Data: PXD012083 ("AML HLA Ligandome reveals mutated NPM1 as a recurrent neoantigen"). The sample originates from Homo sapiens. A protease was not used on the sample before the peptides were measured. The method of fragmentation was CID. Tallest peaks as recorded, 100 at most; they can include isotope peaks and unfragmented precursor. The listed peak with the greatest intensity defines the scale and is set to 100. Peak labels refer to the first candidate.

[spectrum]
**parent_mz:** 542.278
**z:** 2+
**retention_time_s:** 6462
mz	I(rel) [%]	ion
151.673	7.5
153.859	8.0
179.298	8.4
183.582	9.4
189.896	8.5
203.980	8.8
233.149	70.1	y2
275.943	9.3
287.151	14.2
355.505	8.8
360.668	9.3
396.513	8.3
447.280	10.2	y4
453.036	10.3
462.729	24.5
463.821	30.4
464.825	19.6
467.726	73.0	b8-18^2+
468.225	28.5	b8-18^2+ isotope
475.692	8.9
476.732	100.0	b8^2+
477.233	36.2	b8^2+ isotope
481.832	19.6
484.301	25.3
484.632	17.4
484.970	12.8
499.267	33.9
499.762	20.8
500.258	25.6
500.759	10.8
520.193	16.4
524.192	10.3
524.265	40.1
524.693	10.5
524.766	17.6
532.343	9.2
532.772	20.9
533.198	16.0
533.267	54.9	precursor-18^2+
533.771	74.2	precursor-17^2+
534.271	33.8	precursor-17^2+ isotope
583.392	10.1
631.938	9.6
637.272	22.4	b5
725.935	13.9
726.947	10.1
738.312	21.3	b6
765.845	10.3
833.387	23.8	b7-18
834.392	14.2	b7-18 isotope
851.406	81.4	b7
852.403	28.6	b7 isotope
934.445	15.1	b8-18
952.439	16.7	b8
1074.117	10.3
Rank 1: ERMGYTITL
Probability: 95%
Formula: C47H78N12O15S
Theoretical neutral mass: 1082.5430 Da
Matched intensity: 55%
Bonds covered: 4 of 8
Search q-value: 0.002
Organism: Homo sapiens
Order not shown by the fragments: E1-Y5